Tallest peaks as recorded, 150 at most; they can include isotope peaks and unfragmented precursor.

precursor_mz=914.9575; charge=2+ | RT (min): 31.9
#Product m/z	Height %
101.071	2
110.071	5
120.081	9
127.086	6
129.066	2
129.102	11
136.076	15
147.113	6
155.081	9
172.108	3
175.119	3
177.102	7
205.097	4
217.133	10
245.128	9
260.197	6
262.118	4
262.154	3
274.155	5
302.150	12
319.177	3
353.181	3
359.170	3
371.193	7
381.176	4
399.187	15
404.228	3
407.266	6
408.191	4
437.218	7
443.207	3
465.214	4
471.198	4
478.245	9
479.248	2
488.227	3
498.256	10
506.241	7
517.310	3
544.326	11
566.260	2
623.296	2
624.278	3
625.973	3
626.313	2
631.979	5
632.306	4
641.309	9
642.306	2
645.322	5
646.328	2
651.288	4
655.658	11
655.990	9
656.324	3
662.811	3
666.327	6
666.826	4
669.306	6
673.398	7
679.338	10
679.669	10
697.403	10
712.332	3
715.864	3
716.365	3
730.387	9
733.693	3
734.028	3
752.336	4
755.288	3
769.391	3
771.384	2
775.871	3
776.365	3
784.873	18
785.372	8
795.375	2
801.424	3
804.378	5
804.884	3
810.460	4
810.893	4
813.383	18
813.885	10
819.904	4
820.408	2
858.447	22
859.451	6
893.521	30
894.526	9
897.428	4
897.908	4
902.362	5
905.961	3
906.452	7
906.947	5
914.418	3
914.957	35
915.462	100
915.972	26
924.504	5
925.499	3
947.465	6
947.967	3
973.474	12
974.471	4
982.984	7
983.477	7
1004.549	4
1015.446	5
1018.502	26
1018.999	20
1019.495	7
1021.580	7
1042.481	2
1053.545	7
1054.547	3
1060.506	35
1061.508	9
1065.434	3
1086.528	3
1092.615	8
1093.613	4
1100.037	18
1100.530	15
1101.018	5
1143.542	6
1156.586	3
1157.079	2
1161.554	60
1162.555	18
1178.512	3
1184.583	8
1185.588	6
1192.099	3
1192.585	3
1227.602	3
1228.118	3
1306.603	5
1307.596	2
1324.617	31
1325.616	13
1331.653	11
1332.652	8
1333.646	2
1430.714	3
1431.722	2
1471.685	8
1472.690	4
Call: (-17.03)-QSTVVFMENHGVITGAR
Chance of being right: 99%
Calculated mass: 1827.8938 Da
Matched intensity: 16%
From protein: Class II aldolase/adducin family protein (Amuc_1829, B2UN36)
Residues: 182-198
Order not shown by the fragments: Q1-V4, G11-V12, T14-A16
Interpreted peaks: 175.119 [y1]; 404.228 [y4]; 517.310 [y5]; 673.398 [y7]; 810.460 [y8]; 924.504 [y9]; 1053.545 [y10]; 1184.583 [y11]; 1331.653 [y12]; 666.327 [y12++]; 1430.714 [y13]; 715.864 [y13++]; 399.187 [b4]; 498.256 [b5]; 645.322 [b6]; 776.365 [b7]; 381.176 [b4-H2O]; 371.193 [a4]; 914.957 [parent++]; 101.071 [imm(Q)]; 110.071 [imm(H)]; 120.081 [imm(F)]; 646.328 [b6 13C]; 666.826 [y12++ 13C]; 716.365 [y13++ 13C]; 925.499 [y9 13C]; 1054.547 [y10 13C]; 1185.588 [y11 13C]; 1332.652 [y12 13C]; 1333.646 [y12 13C2]; 1431.722 [y13 13C]

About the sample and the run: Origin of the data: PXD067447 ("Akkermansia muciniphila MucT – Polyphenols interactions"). Sampled organism(s): Akkermansia muciniphila ATCC BAA-835. Conditions of this sample: strain: MucT (ATCC BAA-835); material: cells; medium: basal medium; treatment: vehicle control; time: 21 h. The protease here was trypsin. Acquisition: HCD on Orbitrap Exploris 480.